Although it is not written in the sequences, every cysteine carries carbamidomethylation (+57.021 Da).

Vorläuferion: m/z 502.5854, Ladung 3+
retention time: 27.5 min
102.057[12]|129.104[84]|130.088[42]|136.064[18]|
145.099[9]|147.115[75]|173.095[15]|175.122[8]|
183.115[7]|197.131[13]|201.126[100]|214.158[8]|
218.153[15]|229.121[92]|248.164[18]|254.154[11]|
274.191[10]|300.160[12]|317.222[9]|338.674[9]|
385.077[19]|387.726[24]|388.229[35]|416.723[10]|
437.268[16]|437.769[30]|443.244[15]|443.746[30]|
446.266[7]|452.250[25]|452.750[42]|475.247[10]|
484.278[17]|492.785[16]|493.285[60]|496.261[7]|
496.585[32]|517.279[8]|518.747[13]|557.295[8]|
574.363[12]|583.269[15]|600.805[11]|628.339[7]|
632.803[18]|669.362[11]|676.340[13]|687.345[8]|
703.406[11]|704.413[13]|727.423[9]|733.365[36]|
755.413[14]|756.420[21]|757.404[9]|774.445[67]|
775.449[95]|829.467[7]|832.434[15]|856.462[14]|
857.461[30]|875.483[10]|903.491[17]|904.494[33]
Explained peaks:
| m/z | ion |
|---|---|
| 175.122 | y1 |
| 274.191 | y2 |
| 517.279 | y4 |
| 518.747 | y8^2 |
| 583.269 | y9^2 |
| 632.803 | y10^2 |
| 857.461 | y7-64 |
| 600.805 | y10-64^2 |
| 214.158 | a2 |
| 496.585 | precursor-18^3 |
| 102.057 | Imm-E |
Interpretation: QIVEDM[Oxidation]EKNEVR (high, 90%)
Formula: C61H104N18O24S
Calculated mass: 1504.7192 Da
Precursor error: +10.1 ppm
Matched intensity: 11%
Cleavages seen: 6 of 11
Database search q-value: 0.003
Precursor neutral mass: 1504.734 Da
Order taken from the database: Q1-I2, D5-K8, N9-E10

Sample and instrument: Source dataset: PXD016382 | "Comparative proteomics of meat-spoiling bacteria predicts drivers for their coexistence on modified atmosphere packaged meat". enzyme=trypsin. Fragmentation by HCD; spectra measured on Q Exactive HF-X.